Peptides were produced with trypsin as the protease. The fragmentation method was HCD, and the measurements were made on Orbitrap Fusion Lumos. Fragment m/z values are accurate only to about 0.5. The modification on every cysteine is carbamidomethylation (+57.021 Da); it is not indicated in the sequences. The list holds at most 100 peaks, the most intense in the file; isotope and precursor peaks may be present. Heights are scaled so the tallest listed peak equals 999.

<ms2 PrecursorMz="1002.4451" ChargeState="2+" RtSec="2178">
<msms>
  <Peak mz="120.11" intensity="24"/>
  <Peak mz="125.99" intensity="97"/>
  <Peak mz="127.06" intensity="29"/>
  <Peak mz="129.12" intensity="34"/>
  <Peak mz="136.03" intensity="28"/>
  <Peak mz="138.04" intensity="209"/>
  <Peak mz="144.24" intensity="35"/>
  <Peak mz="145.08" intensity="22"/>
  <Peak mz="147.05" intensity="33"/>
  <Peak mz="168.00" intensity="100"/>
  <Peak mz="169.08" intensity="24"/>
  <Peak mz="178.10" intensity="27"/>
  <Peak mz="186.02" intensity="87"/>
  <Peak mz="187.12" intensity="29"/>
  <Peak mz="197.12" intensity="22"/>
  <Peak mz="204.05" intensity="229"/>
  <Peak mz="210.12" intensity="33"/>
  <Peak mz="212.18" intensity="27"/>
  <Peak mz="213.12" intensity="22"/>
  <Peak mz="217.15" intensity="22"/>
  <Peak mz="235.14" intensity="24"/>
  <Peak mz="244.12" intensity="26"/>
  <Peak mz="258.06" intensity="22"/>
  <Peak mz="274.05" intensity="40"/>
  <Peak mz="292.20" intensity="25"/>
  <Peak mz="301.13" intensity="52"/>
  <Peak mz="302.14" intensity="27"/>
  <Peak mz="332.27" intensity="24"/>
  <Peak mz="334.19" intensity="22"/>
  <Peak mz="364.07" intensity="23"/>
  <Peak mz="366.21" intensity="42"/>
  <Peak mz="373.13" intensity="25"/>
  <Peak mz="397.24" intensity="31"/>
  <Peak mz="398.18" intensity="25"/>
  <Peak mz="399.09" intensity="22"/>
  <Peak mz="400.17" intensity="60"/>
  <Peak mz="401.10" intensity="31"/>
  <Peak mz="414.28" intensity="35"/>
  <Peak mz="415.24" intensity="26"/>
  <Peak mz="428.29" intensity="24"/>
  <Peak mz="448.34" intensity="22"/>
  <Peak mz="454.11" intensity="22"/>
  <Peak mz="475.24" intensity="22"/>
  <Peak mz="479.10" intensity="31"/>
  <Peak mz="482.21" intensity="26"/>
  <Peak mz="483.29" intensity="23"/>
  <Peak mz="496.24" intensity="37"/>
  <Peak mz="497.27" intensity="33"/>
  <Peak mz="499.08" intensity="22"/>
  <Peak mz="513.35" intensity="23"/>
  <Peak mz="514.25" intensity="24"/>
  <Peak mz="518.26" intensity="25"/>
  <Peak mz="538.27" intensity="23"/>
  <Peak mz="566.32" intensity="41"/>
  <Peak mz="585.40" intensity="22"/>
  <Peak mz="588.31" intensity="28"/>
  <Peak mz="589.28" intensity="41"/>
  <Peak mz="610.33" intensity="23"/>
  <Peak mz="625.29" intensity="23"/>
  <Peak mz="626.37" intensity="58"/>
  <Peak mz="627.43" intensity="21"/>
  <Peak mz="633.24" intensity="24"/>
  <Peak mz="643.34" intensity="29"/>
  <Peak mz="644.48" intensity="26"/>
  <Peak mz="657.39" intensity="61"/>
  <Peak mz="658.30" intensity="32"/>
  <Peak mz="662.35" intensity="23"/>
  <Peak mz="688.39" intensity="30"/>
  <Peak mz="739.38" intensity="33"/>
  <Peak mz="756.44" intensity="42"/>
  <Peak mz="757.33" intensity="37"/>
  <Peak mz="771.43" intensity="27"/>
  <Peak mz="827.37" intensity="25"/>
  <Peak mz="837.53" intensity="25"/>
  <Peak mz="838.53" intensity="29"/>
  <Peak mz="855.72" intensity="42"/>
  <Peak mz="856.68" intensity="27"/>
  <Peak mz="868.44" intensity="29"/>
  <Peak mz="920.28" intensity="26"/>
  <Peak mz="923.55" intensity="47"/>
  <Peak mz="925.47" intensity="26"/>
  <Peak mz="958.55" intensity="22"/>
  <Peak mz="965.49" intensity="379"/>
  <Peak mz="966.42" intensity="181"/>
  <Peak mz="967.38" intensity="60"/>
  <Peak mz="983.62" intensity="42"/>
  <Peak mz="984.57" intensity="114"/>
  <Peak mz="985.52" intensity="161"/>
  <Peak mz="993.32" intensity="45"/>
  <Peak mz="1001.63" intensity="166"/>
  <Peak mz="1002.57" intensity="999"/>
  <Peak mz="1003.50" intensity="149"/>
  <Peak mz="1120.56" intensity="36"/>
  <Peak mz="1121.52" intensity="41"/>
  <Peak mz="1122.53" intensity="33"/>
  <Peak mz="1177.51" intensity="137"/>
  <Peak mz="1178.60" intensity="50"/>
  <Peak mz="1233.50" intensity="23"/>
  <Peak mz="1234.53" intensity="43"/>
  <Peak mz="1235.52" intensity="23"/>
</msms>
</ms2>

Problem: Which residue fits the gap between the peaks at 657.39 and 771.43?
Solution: Observed difference: 114.04. Matching residue: asparagine (N). Residue mass: 114.04.

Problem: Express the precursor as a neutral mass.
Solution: The m/z less the proton mass (1.00728), all multiplied by 2, is 2002.876 Da.

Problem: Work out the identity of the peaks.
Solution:
965.49  y9
204.05  y2
966.42  y9 isotope
1177.51  y11
186.02  y2-H2O
657.39  y6
400.17  y4
1178.60  y11 isotope
993.32  precursor-H2O^2
129.12  y1-H2O
147.05  y1
658.30  y6 isotope
479.10  b4
868.44  y8
136.03  Y immonium
771.43  y7
827.37  b7
235.14  b2
1233.50  b11
364.07  b3
217.15  b2-H2O

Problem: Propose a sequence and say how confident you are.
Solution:
- FSEDQGYPDPPNPCPVGK (confidence 0.99)